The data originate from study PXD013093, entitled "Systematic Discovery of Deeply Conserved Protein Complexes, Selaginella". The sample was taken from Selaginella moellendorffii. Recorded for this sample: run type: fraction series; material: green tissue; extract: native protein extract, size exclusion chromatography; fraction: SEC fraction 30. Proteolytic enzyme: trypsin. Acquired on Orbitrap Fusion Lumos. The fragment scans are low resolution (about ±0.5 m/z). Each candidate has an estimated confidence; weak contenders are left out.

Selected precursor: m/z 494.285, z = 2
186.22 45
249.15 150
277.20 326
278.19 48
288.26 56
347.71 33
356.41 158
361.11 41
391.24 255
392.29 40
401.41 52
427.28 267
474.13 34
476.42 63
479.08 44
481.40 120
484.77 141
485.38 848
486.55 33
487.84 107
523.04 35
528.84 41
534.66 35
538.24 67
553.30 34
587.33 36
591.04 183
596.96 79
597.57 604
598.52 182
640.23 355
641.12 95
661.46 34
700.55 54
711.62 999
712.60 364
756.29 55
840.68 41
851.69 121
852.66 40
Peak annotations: 711.62: y6, 485.38: precursor-H2O^2, 597.57: y5, 712.60: y6 13C, 277.20: b2, 391.24: b3, 598.52: y5 13C, 356.41: y6^2, 249.15: a2, 288.26: y2, 700.55: b6, 401.41: y3, 840.68: y7, 392.29: b3 13C, 587.33: b5
Possible identities:
1) FENPVILR | almost certain
Elemental formula: C46H74N12O12
Calculated monoisotopic mass: 986.5549 Da
Intensity explained: 66%